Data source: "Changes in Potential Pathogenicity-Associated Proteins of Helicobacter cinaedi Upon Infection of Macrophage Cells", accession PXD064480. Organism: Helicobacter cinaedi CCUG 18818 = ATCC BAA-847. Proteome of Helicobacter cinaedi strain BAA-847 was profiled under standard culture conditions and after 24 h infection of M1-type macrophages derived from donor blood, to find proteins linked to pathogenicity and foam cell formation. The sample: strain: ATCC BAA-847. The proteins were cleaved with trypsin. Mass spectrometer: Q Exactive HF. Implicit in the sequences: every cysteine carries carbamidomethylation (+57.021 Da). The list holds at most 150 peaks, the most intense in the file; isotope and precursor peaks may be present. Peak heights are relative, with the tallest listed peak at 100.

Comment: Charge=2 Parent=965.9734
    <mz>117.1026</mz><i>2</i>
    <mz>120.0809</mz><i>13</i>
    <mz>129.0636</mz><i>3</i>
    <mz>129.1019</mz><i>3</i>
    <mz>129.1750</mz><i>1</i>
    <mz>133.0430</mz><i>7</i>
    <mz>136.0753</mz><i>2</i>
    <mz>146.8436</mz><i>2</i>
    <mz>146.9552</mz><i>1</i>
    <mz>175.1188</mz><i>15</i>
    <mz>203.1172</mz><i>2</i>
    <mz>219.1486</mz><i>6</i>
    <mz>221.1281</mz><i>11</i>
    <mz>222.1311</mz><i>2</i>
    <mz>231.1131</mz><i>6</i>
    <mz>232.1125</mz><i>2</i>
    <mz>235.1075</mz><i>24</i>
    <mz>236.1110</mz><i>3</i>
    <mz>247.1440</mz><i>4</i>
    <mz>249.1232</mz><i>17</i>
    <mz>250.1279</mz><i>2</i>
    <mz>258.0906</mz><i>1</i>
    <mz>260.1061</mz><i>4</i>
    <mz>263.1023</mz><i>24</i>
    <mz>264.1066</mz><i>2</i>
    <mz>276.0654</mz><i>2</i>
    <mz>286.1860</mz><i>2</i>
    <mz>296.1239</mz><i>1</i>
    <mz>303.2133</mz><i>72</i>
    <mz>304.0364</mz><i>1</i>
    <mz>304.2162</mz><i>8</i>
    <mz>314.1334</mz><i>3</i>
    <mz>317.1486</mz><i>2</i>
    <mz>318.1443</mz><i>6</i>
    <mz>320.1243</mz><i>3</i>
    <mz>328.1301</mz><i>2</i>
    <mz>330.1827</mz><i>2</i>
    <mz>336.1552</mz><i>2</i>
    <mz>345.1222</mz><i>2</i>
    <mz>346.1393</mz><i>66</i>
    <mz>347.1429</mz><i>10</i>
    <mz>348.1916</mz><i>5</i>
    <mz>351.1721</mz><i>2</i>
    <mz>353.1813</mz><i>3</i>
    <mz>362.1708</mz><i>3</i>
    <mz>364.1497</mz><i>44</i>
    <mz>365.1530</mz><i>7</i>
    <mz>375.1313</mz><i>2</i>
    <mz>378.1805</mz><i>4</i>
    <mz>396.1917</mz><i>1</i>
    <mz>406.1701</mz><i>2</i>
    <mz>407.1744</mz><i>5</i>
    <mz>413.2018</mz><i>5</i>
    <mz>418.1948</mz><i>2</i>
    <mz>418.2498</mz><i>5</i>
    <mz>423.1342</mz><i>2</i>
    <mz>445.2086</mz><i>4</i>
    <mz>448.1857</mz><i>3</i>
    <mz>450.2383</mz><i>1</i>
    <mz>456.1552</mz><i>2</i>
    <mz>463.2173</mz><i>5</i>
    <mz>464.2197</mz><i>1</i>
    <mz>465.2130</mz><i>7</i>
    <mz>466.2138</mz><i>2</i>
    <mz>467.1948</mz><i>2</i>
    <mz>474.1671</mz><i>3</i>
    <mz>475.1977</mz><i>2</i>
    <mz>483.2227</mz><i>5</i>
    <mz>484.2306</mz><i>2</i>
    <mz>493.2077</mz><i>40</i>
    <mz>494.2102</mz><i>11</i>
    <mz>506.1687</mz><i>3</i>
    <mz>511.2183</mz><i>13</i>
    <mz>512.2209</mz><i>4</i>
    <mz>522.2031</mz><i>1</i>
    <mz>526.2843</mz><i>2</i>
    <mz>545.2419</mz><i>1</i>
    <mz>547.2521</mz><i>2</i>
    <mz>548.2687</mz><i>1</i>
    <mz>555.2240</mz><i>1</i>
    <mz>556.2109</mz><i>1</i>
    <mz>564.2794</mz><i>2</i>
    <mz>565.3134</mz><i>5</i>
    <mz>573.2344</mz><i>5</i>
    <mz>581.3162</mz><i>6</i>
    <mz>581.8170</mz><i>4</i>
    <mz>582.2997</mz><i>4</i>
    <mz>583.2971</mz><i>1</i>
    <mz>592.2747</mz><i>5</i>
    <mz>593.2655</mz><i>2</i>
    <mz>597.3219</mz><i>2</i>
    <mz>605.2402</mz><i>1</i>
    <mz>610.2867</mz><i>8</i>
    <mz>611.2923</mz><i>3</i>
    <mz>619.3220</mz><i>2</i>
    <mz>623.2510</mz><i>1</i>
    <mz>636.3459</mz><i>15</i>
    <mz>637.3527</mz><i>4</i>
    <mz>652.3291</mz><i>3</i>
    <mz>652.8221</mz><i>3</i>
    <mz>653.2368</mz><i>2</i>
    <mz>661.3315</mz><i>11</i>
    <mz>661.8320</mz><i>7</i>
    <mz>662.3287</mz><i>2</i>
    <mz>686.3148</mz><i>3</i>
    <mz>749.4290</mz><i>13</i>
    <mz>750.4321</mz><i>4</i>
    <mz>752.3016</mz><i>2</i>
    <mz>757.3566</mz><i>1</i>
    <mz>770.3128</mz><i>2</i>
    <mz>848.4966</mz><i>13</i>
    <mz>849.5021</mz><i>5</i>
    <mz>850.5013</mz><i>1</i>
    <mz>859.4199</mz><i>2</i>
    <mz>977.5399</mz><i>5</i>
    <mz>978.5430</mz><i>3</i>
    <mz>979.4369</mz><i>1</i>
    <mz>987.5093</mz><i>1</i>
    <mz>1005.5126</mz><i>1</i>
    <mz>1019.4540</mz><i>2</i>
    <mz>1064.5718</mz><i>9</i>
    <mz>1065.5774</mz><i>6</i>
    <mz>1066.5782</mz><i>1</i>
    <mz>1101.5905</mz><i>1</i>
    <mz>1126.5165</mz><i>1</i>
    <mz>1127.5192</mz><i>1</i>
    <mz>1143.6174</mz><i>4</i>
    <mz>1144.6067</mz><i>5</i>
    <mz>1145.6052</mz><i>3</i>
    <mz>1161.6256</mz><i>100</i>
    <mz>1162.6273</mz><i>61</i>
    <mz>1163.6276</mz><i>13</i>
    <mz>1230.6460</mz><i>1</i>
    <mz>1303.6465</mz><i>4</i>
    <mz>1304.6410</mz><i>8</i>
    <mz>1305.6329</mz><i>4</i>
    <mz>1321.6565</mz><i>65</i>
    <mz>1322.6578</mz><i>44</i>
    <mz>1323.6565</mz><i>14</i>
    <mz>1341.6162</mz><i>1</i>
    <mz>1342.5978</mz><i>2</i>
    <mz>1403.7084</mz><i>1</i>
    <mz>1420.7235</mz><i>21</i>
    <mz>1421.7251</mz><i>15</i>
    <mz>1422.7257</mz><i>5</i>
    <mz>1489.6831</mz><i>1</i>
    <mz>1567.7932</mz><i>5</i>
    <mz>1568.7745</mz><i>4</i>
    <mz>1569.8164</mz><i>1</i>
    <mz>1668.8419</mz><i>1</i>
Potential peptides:
- DFTFVCPSEVIAFDKR, firm, 99%
Elemental formula: C88H131N21O26S
Monoisotopic mass: 1929.9295 Da
Mass error: +1.4 ppm
Source protein: 26 kDa antigen (ahpC, A0AAI8QGK0)
Location: 44-59
Organism: Helicobacter cinaedi
Measured neutral mass: 1929.932 Da
Assigned peaks:
* 120.0809 = imm F
* 133.0430 = imm C(cam)
* 175.1188 = y(1)
* 219.1486 = int. FV-CO
* 221.1281 = int. FT-CO
* 222.1311 = int. FT-CO isotope
* 231.1131 = int. FT-H2O
* 232.1125 = int. VC-CO
* 235.1075 = a(2)
* 236.1110 = a(2) isotope
* 247.1440 = int. FV
* 249.1232 = int. FT
* 250.1279 = int. FT isotope
* 258.0906 = int. CP
* 260.1061 = int. VC
* 263.1023 = b(2)
* 264.1066 = b(2) isotope
* 286.1860 = y(2)-NH3
* 296.1239 = int. PSE-H2O
* 303.2133 = y(2)
* 304.2162 = y(2) isotope
* 314.1334 = int. PSE
* 330.1827 = int. TFV-H2O
* 336.1552 = a(3)
* 345.1222 = int. CPS
* 346.1393 = b(3)-H2O
* 347.1429 = b(3)-H2O isotope
* 348.1916 = int. TFV
* 364.1497 = b(3)
* 365.1530 = b(3) isotope
* 378.1805 = int. FTF-H2O
* 396.1917 = int. FTF
* 407.1744 = int. FVC
* 413.2018 = int. PSEV
* 474.1671 = int. CPSE
* 483.2227 = a(4)
* 484.2306 = a(4) isotope
* 493.2077 = b(4)-H2O
* 494.2102 = b(4)-H2O isotope
* 511.2183 = b(4)
* 512.2209 = b(4) isotope
* 526.2843 = int. PSEVI
* 565.3134 = y(4)
* 581.3162 = y(10)²⁺
* 581.8170 = y(10)²⁺ isotope
* 592.2747 = b(5)-H2O
* 597.3219 = int. PSEVIA
* 610.2867 = b(5)
* 611.2923 = b(5) isotope
* 619.3220 = y(5)-NH3
* 636.3459 = y(5)
* 637.3527 = y(5) isotope
* 652.3291 = y(11)-H2O²⁺
* 652.8221 = y(11)-NH3²⁺
* 661.3315 = y(11)²⁺
* 661.8320 = y(11)²⁺ isotope
* 662.3287 = y(11)²⁺ 2nd isotope
* 749.4290 = y(6)
* 750.4321 = y(6) isotope
* 752.3016 = b(6)-H2O
* 770.3128 = b(6)
* 848.4966 = y(7)
* 849.5021 = y(7) isotope
* 850.5013 = y(7) 2nd isotope
* 977.5399 = y(8)
* 978.5430 = y(8) isotope
* 1064.5718 = y(9)
* 1065.5774 = y(9) isotope
* 1066.5782 = y(9) 2nd isotope
* 1143.6174 = y(10)-H2O
* 1144.6067 = y(10)-NH3
* 1145.6052 = y(10)-NH3 isotope
* 1161.6256 = y(10)
* 1162.6273 = y(10) isotope
* 1163.6276 = y(10) 2nd isotope
* 1303.6465 = y(11)-H2O
* 1304.6410 = y(11)-NH3
* 1305.6329 = y(11)-NH3 isotope
* 1321.6565 = y(11)
* 1322.6578 = y(11) isotope
* 1323.6565 = y(11) 2nd isotope
* 1403.7084 = y(12)-NH3
* 1420.7235 = y(12)
* 1421.7251 = y(12) isotope
* 1422.7257 = y(12) 2nd isotope
* 1567.7932 = y(13)
* 1668.8419 = y(14)